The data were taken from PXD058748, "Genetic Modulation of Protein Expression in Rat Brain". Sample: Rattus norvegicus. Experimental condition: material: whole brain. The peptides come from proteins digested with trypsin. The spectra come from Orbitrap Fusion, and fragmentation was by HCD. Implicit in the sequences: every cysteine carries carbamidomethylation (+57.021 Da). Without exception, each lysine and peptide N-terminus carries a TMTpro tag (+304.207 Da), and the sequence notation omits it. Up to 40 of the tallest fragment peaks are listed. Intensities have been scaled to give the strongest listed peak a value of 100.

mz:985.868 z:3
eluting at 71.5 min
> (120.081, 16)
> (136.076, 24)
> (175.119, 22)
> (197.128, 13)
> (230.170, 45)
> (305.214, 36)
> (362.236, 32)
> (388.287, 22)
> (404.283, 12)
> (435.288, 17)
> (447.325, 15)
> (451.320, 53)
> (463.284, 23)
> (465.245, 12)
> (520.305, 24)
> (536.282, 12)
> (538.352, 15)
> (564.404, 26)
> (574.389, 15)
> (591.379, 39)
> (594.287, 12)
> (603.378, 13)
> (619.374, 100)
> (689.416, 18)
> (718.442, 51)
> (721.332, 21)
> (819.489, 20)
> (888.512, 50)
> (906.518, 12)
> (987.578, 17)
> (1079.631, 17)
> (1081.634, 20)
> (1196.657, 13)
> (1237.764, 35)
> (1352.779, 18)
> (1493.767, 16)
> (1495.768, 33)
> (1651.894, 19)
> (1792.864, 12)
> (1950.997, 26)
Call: GTGVVTSVPSDSPDDFAALRDLK (very strong)
Molecular formula: C117[13C]14H213N29[15N]4O43; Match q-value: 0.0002; Neutral mass: 2954.582 Da; Order taken from the database: P9-D11, S12-D14, F16-D21
Ion assignments: imm F 120.08 | int. VP 197.13 | intact tag 305.21 | b1 362.24 | a2 435.29 | y1 451.32 | b2 463.28 | b3 520.31 | y2 564.40 | a4 591.38 | b4 619.37 | b5 718.44 | b6 819.49 | b7-H2O 888.51 | b7 906.52 | b8-H2O 987.58 | y8 1237.76 | y9 1352.78 | y12 1651.89 | y15 1951.00